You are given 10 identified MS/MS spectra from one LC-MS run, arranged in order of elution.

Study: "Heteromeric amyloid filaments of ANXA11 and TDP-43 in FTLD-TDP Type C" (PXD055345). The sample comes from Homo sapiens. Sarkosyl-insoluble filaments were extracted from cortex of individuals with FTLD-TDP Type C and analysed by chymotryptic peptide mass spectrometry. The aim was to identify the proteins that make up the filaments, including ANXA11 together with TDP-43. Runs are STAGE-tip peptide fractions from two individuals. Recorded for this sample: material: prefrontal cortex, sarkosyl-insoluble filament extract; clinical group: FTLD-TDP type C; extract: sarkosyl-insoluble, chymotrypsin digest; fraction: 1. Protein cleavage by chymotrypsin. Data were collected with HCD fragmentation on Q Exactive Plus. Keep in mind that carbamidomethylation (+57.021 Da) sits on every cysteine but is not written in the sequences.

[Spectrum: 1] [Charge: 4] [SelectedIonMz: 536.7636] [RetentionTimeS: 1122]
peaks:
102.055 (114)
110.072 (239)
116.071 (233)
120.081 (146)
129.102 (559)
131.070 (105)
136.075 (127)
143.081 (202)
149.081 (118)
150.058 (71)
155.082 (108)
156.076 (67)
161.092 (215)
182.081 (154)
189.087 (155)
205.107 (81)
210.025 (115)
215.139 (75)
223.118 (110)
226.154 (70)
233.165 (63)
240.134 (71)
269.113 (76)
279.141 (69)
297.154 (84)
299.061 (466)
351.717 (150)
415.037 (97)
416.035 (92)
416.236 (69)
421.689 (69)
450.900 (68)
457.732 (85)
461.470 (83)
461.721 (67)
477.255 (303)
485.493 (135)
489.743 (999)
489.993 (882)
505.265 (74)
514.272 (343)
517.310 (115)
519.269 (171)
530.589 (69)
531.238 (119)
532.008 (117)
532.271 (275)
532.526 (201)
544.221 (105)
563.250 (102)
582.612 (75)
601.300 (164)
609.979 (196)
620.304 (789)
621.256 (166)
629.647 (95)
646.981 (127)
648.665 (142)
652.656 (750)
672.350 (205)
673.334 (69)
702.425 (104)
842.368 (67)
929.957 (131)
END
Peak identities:
ion	m/z
y4	517.310
y6 +GK	702.425
y6++	351.717
y7++ +E	416.236
y18+++	601.300
y19++ +G	929.957
y19+++	620.304
y20+++ +P	652.656
y20++++	489.743
b2 +ST	189.087
y2-H2O	215.139
a2	161.092
imm E	102.055
y20++++ 13C	489.993
Likeliest peptide: STPGGASRDGSGPGEEGKQRTL (fairly confident, 90%)
Precursor mass error: -0.0 ppm
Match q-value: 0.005
Organism: Homo sapiens
Stretches of unproven order: S1-T2, G5-E15, G17-K18, Q19-L22

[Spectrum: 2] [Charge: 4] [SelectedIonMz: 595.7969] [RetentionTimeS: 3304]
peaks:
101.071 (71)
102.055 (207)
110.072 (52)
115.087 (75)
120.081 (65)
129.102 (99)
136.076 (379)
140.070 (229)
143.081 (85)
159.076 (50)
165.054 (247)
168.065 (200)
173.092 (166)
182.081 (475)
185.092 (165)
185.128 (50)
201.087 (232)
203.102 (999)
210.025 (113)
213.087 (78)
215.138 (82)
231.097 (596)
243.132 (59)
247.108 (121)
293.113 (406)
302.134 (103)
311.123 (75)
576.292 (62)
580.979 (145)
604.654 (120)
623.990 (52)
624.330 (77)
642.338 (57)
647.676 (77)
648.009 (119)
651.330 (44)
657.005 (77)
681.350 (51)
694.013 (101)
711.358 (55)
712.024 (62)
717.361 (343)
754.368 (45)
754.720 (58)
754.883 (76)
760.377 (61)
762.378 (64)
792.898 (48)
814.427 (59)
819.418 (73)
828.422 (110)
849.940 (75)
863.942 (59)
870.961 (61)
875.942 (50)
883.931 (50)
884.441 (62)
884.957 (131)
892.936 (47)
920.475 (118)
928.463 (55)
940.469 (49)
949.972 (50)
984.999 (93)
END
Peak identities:
ion	m/z
y1 +Y	182.081
y2 +E	311.123
y13++	754.883
y19+++	717.361
y20+++ +E	760.377
b2 +TE	231.097
b3 +A	302.134
b15++	814.427
y2-H2O	293.113
y12-H2O++	681.350
b2-H2O	213.087
a2	203.102
internal-AA-CO	115.087
internal-AA	143.081
internal-SA	159.076
internal-EA-CO	173.092
internal-AI	185.128
internal-EA	201.087
internal-EI-CO	215.138
internal-EI	243.132
imm Q	101.071
imm E	102.055
imm Y	136.076
Likeliest peptide: TEAAEQNKEAIRSAKEEIAEY (fairly confident, 90%)
Precursor mass error: +1.3 ppm
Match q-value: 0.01
Organism: Homo sapiens
Stretches of unproven order: A4-K8, E9-K15, E16-A19

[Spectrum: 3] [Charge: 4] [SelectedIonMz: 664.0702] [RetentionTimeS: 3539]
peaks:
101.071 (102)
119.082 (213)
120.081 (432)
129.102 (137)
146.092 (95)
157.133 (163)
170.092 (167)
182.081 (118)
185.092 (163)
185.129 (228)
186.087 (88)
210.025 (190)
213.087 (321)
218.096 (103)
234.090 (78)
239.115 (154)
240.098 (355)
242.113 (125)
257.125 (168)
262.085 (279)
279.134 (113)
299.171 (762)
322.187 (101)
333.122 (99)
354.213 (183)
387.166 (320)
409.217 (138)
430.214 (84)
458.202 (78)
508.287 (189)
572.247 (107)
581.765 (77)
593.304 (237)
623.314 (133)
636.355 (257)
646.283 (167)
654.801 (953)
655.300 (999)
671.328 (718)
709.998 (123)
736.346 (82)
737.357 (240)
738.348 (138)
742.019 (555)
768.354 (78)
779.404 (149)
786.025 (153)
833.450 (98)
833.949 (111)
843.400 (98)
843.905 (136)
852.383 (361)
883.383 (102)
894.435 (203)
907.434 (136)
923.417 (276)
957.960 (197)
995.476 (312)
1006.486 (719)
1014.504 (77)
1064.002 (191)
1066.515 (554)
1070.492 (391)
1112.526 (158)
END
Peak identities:
ion	m/z
y15++	843.400
y16++ +Q	907.434
y17++ +T	957.960
y18++ +P	1006.486
y18+++	671.328
y19++ +D	1064.002
y20++ +P	1112.526
y20+++	742.019
b2 +LA	185.129
b3 +N	299.171
b4 +M	430.214
a2	157.133
imm Q	101.071
y15++ 13C	843.905
Likeliest peptide: LANMPDPTQDEVRGDGEEGERKPL (fairly confident, 90%)
Precursor mass error: +2.5 ppm
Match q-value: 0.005
Organism: Homo sapiens
Stretches of unproven order: L1-A2, D10-L24
Looks chimeric with: TCATDTENIRF/2 at m/z 664.30, with b2 262.085, y2 322.187, b3 333.122, y6 779.404, y7 894.435, y8 995.476, y9 1066.515

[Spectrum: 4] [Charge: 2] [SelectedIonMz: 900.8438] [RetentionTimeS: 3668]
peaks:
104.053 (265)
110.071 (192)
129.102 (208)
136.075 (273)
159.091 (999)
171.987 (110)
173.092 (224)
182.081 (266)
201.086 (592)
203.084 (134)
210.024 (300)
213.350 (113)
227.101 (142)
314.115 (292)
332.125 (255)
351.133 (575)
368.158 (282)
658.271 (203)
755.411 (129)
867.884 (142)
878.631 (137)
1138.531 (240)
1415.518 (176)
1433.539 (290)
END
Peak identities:
ion	m/z
y1 +Y	182.081
y2 +W	368.158
b2 +EA	201.086
b3 +M	332.125
b13	1433.539
b3-H2O	314.115
b13-H2O	1415.518
a2	173.092
internal-AM	203.084
imm M	104.053
imm H	110.071
imm Y	136.075
imm W	159.091
Likeliest peptide: EAMASSNM(ox)HEAEEWY (fairly confident, 90%)
Precursor mass error: -2.0 ppm
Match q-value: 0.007
Organism: Homo sapiens
Stretches of unproven order: E1-A2, A4-E13

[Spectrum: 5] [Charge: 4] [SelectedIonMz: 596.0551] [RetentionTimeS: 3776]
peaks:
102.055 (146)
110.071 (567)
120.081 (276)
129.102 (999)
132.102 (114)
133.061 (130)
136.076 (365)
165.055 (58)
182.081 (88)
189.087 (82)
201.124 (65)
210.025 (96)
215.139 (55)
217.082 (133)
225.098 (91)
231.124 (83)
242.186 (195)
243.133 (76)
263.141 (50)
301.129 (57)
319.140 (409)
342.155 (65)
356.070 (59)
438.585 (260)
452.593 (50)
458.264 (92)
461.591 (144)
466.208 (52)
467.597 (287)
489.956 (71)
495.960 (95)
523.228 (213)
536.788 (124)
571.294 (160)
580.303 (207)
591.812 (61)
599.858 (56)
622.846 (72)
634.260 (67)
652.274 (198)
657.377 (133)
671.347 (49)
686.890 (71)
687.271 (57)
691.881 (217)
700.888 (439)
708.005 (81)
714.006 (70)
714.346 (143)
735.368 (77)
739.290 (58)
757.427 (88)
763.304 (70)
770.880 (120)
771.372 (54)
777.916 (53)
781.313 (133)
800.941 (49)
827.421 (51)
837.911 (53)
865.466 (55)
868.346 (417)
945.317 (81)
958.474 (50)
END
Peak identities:
ion	m/z
y1 +Y	182.081
y2 +H	319.140
y3 +F	466.208
y4 +G	523.228
y5 +E	652.274
y6 +E	781.313
y7 +S	868.346
y16++	958.474
y18+++ +HS	714.006
b2 +LK	242.186
b10++	599.858
b11++ +D	657.377
b11+++	438.585
b12++ +S	700.888
b12+++	467.597
b13++ +I	757.427
b14++ +S	800.941
b15++ +E	865.466
y2-H2O	301.129
y5-H2O	634.260
y6-H2O	763.304
b12-H2O++	691.881
internal-SE-CO	189.087
internal-SI	201.124
internal-SE	217.082
internal-HS	225.098
internal-GFH	342.155
imm E	102.055
imm H	110.071
imm F	120.081
imm Y	136.076
y18+++ 13C	714.346
Likeliest peptide: LKHSNIVRLHDSISEEGFHY (confident, 99%)
Precursor mass error: -0.5 ppm
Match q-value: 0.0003
Organism: Homo sapiens
Stretches of unproven order: L1-K2, H3-S4, N5-H10

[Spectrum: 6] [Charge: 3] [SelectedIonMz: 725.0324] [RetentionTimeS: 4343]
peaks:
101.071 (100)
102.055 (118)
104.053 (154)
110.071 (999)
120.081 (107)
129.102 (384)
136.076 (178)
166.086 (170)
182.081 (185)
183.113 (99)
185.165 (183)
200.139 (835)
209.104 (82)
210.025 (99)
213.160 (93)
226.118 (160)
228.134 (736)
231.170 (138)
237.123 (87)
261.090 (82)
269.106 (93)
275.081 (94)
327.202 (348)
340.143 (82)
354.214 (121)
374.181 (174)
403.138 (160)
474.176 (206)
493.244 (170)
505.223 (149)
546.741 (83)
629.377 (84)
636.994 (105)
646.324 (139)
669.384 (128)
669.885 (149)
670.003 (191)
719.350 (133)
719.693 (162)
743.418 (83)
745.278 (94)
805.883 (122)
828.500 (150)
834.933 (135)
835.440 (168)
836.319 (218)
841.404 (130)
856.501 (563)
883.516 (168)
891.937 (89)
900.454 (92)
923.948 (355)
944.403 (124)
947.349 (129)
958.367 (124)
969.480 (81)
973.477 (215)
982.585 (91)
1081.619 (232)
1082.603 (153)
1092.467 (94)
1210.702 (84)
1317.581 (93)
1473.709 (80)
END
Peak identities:
ion	m/z
y1 +F	166.086
y2 +A	237.123
y3 +H	374.181
y4 +M	505.223
y7 +SED	836.319
y9 +KQ	1092.467
y9++	546.741
y11 +PQ	1317.581
y15++	923.948
y16++ +V	973.477
b2 +NL	228.134
b3 +V	327.202
b6 +PRY	743.418
b7 +I	856.501
b9 +PQ	1081.619
b11++ +KQ	669.384
b14++ +SED	834.933
b15++ +M	900.454
y8-NH3	947.349
y8-NH3++	474.176
b15-NH3++	891.937
a2	200.139
precursor-NH3+++	719.350
internal-LV-CO	185.165
internal-HA	209.104
internal-LV	213.160
internal-PQ	226.118
internal-MH	269.106
internal-MHA	340.143
internal-PQK	354.214
imm Q	101.071
imm E	102.055
imm M	104.053
imm H	110.071
imm F	120.081
imm Y	136.076
b11++ 13C	669.885
b14++ 13C	835.440
Likeliest peptide: NLVPRYIPQKQSEDMHAF (confident, 99%)
Precursor mass error: -1.5 ppm
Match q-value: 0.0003
Organism: Homo sapiens
Stretches of unproven order: N1-L2, P4-Y6, P8-Q9, K10-Q11, S12-D14

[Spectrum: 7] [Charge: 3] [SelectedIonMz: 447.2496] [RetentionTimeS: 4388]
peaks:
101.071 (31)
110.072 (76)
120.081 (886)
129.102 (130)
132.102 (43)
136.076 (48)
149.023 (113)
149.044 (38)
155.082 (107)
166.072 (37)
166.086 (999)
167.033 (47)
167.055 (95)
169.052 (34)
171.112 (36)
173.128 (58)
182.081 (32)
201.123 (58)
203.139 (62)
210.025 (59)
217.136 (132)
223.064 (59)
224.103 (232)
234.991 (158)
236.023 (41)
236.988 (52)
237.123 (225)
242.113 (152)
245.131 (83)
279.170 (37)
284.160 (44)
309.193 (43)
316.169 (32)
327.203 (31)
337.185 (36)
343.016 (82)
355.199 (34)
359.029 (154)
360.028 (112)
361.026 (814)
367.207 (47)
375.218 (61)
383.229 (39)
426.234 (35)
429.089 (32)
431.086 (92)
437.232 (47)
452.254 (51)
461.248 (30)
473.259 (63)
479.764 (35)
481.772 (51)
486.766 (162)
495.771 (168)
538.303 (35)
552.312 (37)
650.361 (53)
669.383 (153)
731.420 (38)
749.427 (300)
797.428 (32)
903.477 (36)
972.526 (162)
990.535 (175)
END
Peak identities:
ion	m/z
y1 +F	166.086
y2 +A	237.123
b3 +KTH	367.207
b6 +PSV	650.361
b7 +V	749.427
b7++	375.218
b9++ +PG	452.254
b10 +S	990.535
b10++	495.771
b11++ +I	552.312
b7-H2O	731.420
b10-H2O	972.526
b10-H2O++	486.766
internal-PG	155.082
internal-SI-CO	173.128
internal-SI	201.123
internal-PGS-H2O	224.103
internal-PGS	242.113
internal-PSV	284.160
internal-PGSI	355.199
internal-PSVV	383.229
internal-PGSIA	426.234
imm H	110.072
imm F	120.081
Likeliest peptide: KTHPSVVPGSIAF (confident, 99%)
Precursor mass error: -1.9 ppm
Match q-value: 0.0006
Organism: Homo sapiens
Stretches of unproven order: K1-H3, P4-V6, P8-G9

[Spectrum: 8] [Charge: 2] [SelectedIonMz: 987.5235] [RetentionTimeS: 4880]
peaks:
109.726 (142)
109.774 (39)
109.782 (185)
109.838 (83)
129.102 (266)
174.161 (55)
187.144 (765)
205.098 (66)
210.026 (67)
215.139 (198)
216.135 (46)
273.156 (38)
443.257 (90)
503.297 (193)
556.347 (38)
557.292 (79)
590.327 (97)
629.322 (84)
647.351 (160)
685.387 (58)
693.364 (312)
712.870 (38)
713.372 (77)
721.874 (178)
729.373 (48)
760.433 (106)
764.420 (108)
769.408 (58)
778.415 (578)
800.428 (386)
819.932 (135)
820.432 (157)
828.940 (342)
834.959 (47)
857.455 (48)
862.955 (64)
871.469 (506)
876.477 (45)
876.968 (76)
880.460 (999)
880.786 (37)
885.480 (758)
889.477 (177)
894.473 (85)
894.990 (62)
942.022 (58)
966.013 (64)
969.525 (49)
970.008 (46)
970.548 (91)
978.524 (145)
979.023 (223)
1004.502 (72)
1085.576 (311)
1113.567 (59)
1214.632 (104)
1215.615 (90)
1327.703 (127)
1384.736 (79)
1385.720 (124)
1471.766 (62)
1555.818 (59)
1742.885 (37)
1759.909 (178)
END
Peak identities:
ion	m/z
y1 +W	205.098
y4 +KGL	503.297
y5 +S	590.327
y6 +G	647.351
y7 +L	760.433
y8 +E	889.477
y9 +D	1004.502
y15	1759.909
y15++	880.460
b2 +TI	215.139
b6	729.373
b8 +KL	970.548
b9 +D	1085.576
b11 +EL	1327.703
b12 +G	1384.736
b13 +S	1471.766
b14++ +K	800.428
b15++ +G	828.940
b16++ +L	885.480
y8-H2O	871.469
y15-NH3	1742.885
b15-H2O++	819.932
b15-NH3++	820.432
b16-H2O++	876.477
b16-NH3++	876.968
a2	187.144
precursor-H2O++	978.524
internal-SK	216.135
internal-GSK	273.156
precursor-H2O++ 13C	979.023
Likeliest peptide: TIPTCRKLDELGSKGLW (confident, 99%)
Precursor mass error: -4.0 ppm
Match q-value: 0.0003
Organism: Homo sapiens
Stretches of unproven order: T1-I2, P3-R6, K7-L8

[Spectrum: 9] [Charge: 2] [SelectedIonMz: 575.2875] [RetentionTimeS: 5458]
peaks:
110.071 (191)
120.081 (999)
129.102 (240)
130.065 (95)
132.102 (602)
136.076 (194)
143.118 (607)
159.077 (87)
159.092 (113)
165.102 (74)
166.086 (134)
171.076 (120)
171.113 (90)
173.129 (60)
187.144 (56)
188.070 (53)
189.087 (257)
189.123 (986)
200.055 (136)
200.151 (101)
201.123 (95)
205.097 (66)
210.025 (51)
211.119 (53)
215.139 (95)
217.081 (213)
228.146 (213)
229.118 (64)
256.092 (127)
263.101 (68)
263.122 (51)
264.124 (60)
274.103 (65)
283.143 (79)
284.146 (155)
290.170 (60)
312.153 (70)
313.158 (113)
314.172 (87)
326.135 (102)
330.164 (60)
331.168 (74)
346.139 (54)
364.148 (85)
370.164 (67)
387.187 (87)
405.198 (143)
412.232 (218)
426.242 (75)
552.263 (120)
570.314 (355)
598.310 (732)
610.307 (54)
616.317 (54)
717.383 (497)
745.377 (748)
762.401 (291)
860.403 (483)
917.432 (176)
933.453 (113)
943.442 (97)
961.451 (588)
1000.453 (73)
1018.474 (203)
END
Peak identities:
ion	m/z
y1 +L	132.102
y2 +G	189.123
y3 +T	290.170
y4 +D	405.198
y5 +F	552.263
b2 +RA	228.146
b4 +PS	412.232
b5 +W	598.310
b6 +F	745.377
b7 +D	860.403
b8 +T	961.451
b9 +G	1018.474
y2-H2O	171.113
y4-H2O	387.187
b2-NH3	211.119
b8-H2O	943.442
a2	200.151
a5	570.314
a6	717.383
a8	933.453
internal-TG	159.077
internal-DT-CO	189.087
internal-DT	217.081
internal-DTG-H2O	256.092
internal-FD	263.101
internal-DTG	274.103
internal-FDT-H2O	346.139
internal-FDT	364.148
imm F	120.081
imm W	159.092
Likeliest peptide: RAPSWFDTGL (confident, 99%)
Precursor mass error: -0.9 ppm
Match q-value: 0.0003
Organism: Homo sapiens
Stretches of unproven order: R1-A2, P3-S4

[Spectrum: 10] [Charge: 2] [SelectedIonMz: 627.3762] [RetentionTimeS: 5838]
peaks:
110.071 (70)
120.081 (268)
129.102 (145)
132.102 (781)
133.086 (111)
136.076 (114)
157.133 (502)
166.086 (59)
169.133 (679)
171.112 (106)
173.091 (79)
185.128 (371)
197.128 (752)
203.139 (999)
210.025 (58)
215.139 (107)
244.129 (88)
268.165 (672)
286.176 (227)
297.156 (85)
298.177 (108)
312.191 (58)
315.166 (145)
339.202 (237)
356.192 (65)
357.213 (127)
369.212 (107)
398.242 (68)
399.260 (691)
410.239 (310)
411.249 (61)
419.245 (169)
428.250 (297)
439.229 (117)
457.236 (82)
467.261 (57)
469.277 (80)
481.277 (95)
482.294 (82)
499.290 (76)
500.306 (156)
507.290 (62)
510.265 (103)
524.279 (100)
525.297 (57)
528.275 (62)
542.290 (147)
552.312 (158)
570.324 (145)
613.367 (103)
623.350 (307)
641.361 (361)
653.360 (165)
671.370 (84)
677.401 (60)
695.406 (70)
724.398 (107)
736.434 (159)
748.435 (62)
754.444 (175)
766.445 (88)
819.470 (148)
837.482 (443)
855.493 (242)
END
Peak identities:
ion	m/z
y1 +L	132.102
y2 +A	203.139
y4 +PV	399.260
y5 +T	500.306
b2 +AL	185.128
b3 +T	286.176
b4 +A	357.213
b5 +A	428.250
b7 +GG	542.290
b8 +V	641.361
b9 +L	754.444
b10 +T	855.493
y5-H2O	482.294
b3-H2O	268.165
b4-H2O	339.202
b5-H2O	410.239
b6-H2O	467.261
b7-H2O	524.279
b8-H2O	623.350
b9-H2O	736.434
b10-H2O	837.482
a2	157.133
a8	613.367
internal-PV-CO	169.133
internal-VA	171.112
internal-TA	173.091
internal-PV	197.128
internal-LT	215.139
internal-TAA	244.129
internal-TPV	298.177
internal-LTP	312.191
internal-TPVA	369.212
Likeliest peptide: ALTAAGGVLTPVAL (confident, 99%)
Precursor mass error: -1.0 ppm
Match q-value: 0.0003
Organism: Homo sapiens
Stretches of unproven order: A1-L2, P11-V12